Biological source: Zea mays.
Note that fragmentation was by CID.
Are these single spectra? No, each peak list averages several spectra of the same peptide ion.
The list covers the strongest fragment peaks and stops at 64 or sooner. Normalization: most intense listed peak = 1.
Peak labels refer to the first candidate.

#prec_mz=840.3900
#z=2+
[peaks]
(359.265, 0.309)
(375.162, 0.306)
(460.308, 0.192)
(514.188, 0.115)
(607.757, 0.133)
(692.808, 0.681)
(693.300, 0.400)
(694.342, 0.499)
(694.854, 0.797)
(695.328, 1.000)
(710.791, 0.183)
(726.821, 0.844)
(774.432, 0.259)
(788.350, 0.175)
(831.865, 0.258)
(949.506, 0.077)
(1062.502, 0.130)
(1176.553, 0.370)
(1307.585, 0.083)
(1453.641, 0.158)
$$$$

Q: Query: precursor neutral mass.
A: Evaluating 2 × (m/z − 1.00728) gives 1678.765 Da.

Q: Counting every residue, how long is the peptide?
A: 14 residues in total.

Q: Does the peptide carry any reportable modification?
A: Yes, this peptide carries oxidation on M3 and carbamidomethylation on C6.

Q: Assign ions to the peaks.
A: y3 (359.265), b3 (375.162), y4 (460.308), y12(2+) (726.821), y7 (774.432), precursor-NH3(2+) (831.865), y9 (1062.502), y10 (1176.553)

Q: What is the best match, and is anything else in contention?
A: NIM[+15.9949]ENC[+57.0215]QENATVLK
Match probability: 99%

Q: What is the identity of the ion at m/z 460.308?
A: The ion at m/z 460.308 is y4, corresponding to the last 4 residues (TVLK), charge 1+.

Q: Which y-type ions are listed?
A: y3, y4, y7, y9, y10 and y12.

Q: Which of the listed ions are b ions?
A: b3.